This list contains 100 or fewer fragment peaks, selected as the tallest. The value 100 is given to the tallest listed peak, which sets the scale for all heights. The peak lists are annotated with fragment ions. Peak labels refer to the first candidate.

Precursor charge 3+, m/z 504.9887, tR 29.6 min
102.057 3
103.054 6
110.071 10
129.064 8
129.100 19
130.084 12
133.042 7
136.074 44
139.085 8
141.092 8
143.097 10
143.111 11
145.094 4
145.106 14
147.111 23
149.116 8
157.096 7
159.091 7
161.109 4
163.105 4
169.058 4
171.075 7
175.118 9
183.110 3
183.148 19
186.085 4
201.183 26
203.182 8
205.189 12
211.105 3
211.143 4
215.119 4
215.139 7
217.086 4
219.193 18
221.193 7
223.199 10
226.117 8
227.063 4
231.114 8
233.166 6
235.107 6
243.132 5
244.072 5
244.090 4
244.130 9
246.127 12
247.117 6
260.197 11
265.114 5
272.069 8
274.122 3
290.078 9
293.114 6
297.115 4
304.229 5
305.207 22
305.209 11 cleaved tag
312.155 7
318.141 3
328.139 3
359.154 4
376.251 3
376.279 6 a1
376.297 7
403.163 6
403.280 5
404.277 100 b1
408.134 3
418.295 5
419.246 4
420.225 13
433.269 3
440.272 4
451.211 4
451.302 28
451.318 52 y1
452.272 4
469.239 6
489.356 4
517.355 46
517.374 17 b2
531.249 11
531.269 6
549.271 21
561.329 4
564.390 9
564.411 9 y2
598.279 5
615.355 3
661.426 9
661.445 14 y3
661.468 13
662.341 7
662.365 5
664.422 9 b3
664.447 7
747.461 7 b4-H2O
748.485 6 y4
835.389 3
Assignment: [iTRAQ8plex]-VIFTSPIK[iTRAQ8plex] (99%)
Formula: C58[13C]14H121N15[15N]2O17 | Monoisotopic mass: 1511.9537 Da | Bond coverage: 7 of 7 | Neutral mass: 1511.944 Da

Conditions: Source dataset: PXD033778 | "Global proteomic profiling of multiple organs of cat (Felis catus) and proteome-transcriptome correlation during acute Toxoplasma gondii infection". The sample derives from Felis catus. Sample details: time: 7 days post-infection. Proteins were subjected to digestion with trypsin. Data acquired on TripleTOF 5600.